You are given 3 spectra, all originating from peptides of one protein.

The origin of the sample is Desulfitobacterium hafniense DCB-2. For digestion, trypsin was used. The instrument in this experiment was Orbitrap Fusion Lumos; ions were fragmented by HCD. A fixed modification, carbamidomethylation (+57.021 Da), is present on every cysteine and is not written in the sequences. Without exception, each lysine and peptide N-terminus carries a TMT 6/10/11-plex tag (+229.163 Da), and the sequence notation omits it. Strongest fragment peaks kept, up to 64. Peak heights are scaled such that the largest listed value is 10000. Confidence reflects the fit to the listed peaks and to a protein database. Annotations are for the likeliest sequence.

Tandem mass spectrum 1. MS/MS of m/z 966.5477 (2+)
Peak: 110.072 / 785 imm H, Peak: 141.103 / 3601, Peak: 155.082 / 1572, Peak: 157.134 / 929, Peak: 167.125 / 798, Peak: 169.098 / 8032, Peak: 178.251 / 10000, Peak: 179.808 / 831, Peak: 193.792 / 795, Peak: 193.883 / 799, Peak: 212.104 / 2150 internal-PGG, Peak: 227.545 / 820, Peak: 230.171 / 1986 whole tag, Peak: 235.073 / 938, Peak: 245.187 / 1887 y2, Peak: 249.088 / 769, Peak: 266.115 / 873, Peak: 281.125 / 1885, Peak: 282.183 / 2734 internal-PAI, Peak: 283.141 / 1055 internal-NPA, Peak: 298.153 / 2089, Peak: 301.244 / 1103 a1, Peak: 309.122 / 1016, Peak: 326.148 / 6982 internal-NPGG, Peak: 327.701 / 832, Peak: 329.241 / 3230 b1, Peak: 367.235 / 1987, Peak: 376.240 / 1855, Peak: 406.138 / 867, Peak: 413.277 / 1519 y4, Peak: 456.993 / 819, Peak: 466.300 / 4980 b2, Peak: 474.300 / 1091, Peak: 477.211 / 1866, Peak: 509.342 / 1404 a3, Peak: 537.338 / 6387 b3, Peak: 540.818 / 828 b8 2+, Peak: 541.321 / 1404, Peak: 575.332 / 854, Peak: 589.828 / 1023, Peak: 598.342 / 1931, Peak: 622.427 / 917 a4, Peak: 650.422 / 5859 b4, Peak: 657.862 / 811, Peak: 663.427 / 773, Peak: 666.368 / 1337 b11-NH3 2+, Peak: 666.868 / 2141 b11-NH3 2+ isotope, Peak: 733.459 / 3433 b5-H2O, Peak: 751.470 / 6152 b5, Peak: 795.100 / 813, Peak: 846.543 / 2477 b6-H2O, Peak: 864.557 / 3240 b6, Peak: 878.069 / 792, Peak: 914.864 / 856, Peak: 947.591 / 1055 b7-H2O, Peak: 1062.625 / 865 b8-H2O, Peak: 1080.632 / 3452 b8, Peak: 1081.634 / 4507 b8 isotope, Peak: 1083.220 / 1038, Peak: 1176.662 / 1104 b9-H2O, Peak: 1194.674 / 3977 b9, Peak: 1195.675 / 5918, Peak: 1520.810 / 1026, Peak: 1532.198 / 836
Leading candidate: VHALTITDNPGGNPAIL
P(correct): 99%
Also possible: n/a

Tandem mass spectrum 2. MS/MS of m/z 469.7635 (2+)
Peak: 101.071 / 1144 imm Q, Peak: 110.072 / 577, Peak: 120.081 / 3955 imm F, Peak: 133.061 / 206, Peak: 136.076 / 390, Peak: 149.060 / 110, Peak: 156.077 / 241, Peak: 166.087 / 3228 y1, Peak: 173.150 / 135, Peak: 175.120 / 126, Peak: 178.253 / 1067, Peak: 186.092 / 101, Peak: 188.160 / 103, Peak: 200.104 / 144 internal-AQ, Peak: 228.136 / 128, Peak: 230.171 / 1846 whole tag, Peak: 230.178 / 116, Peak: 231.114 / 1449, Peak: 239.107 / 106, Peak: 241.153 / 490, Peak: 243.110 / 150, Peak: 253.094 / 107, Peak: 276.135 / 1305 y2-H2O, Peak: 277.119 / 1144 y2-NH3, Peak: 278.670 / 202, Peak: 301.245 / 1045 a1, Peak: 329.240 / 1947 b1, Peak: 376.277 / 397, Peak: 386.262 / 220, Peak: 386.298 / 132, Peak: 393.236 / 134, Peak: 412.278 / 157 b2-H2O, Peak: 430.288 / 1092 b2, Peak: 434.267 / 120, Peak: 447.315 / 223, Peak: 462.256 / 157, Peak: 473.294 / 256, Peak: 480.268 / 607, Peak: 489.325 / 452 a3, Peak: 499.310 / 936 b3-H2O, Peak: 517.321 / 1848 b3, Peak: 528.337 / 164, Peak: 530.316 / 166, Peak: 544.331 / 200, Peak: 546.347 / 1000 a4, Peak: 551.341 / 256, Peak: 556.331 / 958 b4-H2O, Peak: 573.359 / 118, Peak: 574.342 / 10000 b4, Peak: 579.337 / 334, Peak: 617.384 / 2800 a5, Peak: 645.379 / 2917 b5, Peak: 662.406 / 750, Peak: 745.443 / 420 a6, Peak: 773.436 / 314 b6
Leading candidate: VTSGAQF
P(correct): 99%
Also possible: n/a

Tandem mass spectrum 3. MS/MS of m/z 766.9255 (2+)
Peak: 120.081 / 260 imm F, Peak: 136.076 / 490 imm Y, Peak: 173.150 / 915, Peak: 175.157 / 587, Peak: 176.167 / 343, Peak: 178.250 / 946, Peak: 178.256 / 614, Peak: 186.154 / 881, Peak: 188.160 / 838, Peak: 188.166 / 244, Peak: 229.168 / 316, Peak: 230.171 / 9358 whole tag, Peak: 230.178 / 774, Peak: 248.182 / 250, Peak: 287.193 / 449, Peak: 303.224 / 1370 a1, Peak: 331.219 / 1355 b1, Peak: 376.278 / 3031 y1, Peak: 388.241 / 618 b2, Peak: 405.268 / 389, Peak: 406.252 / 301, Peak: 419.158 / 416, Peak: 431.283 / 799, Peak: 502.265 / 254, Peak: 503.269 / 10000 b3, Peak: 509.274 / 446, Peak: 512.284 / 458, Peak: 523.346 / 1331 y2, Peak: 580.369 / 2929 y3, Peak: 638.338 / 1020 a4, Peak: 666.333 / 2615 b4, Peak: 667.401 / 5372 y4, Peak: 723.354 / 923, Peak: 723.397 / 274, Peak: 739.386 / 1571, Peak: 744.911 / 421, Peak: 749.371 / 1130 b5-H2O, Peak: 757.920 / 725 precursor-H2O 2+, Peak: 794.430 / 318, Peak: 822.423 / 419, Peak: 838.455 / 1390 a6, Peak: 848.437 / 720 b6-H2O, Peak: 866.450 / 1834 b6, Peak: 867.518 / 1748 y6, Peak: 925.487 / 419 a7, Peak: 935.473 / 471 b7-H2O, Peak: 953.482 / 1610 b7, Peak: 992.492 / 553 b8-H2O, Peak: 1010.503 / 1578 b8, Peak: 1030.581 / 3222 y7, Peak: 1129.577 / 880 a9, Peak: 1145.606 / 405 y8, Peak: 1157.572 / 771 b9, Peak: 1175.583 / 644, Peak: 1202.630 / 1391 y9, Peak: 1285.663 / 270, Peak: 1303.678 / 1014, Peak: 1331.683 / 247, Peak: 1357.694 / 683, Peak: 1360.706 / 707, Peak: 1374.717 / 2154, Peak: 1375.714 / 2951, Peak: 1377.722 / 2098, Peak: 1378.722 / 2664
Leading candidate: TGDYTVSGFK
P(correct): 99%
Also possible: n/a

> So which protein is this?
Methylenetetrahydrofolate reductase (Dhaf_0077, B8FY41).

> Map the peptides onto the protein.
VHALTITDNPGGNPAIL (48-64), TGDYTVSGFK (112-121), VTSGAQF (189-195).

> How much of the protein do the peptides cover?
The covered part amounts to 34 of 523 residues (7%).